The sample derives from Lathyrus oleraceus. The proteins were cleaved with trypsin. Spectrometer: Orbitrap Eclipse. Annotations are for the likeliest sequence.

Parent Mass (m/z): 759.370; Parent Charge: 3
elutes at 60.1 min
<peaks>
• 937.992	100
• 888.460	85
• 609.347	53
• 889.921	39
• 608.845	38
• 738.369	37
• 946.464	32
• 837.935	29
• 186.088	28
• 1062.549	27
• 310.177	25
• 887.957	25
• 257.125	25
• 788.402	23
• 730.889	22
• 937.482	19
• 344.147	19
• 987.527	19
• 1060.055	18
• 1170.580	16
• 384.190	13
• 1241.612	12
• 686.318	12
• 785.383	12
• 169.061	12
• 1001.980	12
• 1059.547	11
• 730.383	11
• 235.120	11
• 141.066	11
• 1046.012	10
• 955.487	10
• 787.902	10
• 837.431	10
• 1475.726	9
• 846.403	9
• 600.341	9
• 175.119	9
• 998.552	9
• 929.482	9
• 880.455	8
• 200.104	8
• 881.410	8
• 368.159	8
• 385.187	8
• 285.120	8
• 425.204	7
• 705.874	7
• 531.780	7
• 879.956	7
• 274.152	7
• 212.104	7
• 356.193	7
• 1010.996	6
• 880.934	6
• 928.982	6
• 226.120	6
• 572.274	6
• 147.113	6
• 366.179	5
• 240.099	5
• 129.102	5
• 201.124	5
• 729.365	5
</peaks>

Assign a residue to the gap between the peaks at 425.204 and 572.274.
Spacing 147.070 -> phenylalanine (F), residue mass 147.068.

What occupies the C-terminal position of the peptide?
Lysine [K].

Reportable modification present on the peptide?
The answer is no.

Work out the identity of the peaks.
147.11 (y1), 310.18 (y2), 425.20 (y3), 572.27 (y4), 686.32 (y5), 785.38 (y6), 955.49 (y8), 1170.58 (y10), 1241.61 (y11), 1475.73 (y13), 738.37 (y13²⁺), 846.40 (y15²⁺), 889.92 (y16²⁺), 946.46 (y17²⁺), 1046.01 (y19²⁺), 186.09 (b2), 257.13 (b3), 385.19 (b4), 129.10 (y1-H2O), 384.19 (y6-H2O²⁺), 880.46 (y7-H2O), 937.48 (y8-H2O), 729.37 (y13-H2O²⁺), 1001.98 (y18-NH3²⁺), 169.06 (b2-NH3), 240.10 (b3-NH3), 368.16 (b4-NH3), 881.41 (b9-NH3)

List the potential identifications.
ANAQLSSEPHASQGIVNFDYK
ID confidence: 99%
Close rivals: none found

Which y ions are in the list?
y1, y2, y3, y4, y5, y6, y8, y10, y11, y13, y15, y16, y17 and y19.

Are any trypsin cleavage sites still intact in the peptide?
It has none.

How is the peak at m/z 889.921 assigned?
m/z 889.921 = y16²⁺; the last 16 residues (SSEPHASQGIVNFDYK), charge 2+.